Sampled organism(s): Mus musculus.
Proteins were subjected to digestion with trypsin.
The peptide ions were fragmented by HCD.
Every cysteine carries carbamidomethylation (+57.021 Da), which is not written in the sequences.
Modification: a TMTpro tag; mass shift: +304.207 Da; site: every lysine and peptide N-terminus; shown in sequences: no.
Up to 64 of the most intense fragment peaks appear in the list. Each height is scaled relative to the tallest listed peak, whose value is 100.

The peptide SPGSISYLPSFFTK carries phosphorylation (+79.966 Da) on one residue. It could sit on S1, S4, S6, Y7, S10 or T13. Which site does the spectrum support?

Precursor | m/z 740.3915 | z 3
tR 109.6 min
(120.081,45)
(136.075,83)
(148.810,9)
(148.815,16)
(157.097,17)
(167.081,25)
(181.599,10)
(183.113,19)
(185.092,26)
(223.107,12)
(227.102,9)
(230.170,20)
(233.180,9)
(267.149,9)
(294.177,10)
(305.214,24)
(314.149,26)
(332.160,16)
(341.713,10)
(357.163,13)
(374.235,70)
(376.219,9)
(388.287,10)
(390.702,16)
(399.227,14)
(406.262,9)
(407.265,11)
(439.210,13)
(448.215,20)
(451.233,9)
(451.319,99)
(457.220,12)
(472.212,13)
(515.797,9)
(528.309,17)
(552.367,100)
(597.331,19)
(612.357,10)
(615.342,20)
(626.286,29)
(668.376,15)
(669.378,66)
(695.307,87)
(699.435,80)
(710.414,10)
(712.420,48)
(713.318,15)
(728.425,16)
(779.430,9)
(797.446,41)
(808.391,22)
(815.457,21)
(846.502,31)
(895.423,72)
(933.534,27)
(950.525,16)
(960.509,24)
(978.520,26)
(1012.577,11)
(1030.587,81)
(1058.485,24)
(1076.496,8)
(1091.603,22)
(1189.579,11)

The observation of b1 at 472.212, b3 at 626.286 and y11^2+ at 797.446 is consistent with S1 and inconsistent with S4. Localization to S1 is in line with b3 at 626.286, b4 at 713.318 and y11^2+ at 797.446; localization to S6 is not. The evidence from b3 at 626.286, b4 at 713.318 and y11^2+ at 797.446 fits S1 and not Y7. It is on S1, making the peptide S[Phospho]PGSISYLPSFFTK.

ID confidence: high
Labelled peaks:
- 552.367: y2
- 451.319: y1
- 695.307: b4-H2O
- 136.075: Y immonium
- 1030.587: y6
- 699.435: y3
- 895.423: b6-H2O
- 120.081: F immonium
- 797.446: y11^2+
- 846.502: y4
- 626.286: b3
- 933.534: y5
- 314.149: int PSF-H2O
- 978.520: b7-H3PO4
- 185.092: int PS
- 167.081: int PS-H2O
- 1058.485: b7-H2O
- 305.214: tag ion
- 1091.603: b8-H3PO4
- 808.391: b5-H2O
- 815.457: b6-H3PO4
- 615.342: b4-H3PO4
- 157.097: int PS-CO
- 528.309: b3-H3PO4
- 332.160: int PSF
- 728.425: b5-H3PO4
- 713.318: b4
- 472.212: b1
- 1012.577: y6-H2O
- 1189.579: b8
- 515.797: y6^2+
- 1076.496: b7